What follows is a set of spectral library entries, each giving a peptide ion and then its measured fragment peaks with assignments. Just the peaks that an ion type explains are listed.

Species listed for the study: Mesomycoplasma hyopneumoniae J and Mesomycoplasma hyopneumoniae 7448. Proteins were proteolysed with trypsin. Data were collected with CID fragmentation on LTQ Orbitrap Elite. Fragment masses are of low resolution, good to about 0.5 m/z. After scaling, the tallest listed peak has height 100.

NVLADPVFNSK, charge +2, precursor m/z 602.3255
186.09	15 = a(2);
214.18	15 = b(2);
327.35	31 = b(3);
398.28	14 = b(4);
495.99	15 = y(9) 2+;
513.32	19 = b(5);
593.02	38 = prec-H2O 2+;
691.26	53 = y(6);
692.20	8 = y(6) M+1;
806.46	38 = y(7);
877.53	60 = y(8);
990.57	100 = y(9)
Conf.: 0.99

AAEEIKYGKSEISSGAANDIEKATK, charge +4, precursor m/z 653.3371
401.10	8 = b(4);
447.24	12 = y(4);
514.28	9 = b(5);
576.43	21 = y(5);
646.48	24 = y(13) 2+;
689.53	23 = y(6);
703.18	54 = y(14) 2+;
737.59	40 = y(21) 3+;
804.49	14 = y(7);
811.33	34 = b(16) 2+ or y(16) 2+;
823.72	100 = y(23) 3+;
847.22	30 = b(17) 2+ or y(24) 3+;
918.37	8 = y(8);
961.84	39 = b(19) 2+;
990.61	13 = b(9)
Conf.: 0.99